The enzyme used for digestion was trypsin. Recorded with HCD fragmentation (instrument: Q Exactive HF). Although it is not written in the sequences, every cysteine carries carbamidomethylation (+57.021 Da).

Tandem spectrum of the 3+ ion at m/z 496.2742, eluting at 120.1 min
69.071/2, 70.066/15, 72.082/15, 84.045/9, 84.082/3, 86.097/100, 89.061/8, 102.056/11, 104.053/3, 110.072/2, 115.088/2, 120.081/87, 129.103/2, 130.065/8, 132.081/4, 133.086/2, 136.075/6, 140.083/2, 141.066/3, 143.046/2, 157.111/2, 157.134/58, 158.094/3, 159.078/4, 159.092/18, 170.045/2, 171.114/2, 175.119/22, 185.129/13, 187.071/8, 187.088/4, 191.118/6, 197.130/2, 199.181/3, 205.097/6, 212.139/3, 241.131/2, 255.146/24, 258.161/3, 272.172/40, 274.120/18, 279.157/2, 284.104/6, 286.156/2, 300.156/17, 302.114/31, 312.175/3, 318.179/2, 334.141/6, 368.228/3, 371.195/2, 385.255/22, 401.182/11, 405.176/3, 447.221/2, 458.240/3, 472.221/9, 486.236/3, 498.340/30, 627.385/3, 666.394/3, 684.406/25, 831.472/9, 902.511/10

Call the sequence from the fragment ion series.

With a charge of 3+, the precursor at m/z 496.2742 amounts to 1485.801 Da as a neutral molecule.

y ions: C-terminus first, starting mass water plus a proton (19.018):
y1 175.119: +156.101 = R
y2 272.172: +97.053 = P
y3 385.255: +113.083 = L/I
y4 498.340: +113.085 = L/I
y5 627.385: +129.045 = E
y6 684.406: +57.021 = G
y7 831.472: +147.066 = F
y8 902.511: +71.039 = A
Taking the last y ion from MH+ leaves 584.30 = an unread stretch

From a start of one proton (1.007), the b ions read from the N-terminal end:
b2 185.129: +184.122 = a gap that fits A + L/I (order open)
b3 300.156: +115.027 = D
b4 486.236: +186.080 = W

b 486.236 plus y 902.511 differs from the neutral mass plus two protons by 99.07 = V

That gives <184.122>DWVAFGELLPR; these steps do not settle the rest. Each L may be isoleucine.

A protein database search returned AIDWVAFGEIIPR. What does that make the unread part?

The gap of 184.122 is AI, calculated 184.121.
Calculated mass 1485.798 Da; observed 1485.801 Da.

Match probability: 99%
Identified fragments: 70.07 -> imm(P), 72.08 -> imm(V), 84.05 -> imm(E-H2O), 86.10 -> imm(L/I), 102.06 -> imm(E), 120.08 -> imm(F), 157.13 -> a2, 158.09 -> y1-NH3, 159.08 -> int GE-CO, 159.09 -> imm(W), 171.11 -> int VA, 175.12 -> y1, 185.13 -> b2, 187.07 -> int GE, 205.10 -> int FG, 255.15 -> y2-NH3, 258.16 -> int WV-CO, 272.17 -> y2, 274.12 -> int DW-CO, 286.16 -> int WV, 300.16 -> b3, 302.11 -> int DW, 318.18 -> int VAF, 334.14 -> int FGE, 368.23 -> y3-NH3, 385.26 -> y3, 401.18 -> int DWV, 405.18 -> int AFGE, 447.22 -> int FGEI, 458.24 -> a4, 472.22 -> int DWVA, 486.24 -> b4, 498.34 -> y4, 627.39 -> y5, 666.39 -> y6-H2O, 684.41 -> y6, 831.47 -> y7, 902.51 -> y8